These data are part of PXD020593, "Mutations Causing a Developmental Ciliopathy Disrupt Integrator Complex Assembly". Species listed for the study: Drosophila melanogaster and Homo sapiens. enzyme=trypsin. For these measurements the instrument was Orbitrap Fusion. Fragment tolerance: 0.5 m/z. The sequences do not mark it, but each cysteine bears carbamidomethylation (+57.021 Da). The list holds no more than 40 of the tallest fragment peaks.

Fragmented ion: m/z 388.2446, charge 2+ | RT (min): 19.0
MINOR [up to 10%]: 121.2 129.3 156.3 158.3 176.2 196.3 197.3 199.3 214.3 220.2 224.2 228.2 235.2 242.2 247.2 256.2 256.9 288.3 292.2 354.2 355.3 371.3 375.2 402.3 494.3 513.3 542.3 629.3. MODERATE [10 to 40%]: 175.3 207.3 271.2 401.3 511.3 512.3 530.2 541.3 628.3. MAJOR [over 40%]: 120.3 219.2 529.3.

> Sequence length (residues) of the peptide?
7 residues long.

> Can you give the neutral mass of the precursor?
First m/z − 1.00728, then × 2: 774.475 Da.

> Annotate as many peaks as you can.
[(175.3, "y1+"), (529.3, "y5+"), (628.3, "y6+"), (247.2, "b2+"), (511.3, "y5-H2O+"), (219.2, "a2+"), (512.3, "b5-H2O+ or y5-NH3+"), (629.3, "y6+ iso1")]

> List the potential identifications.
1. FVALVAR | 0.95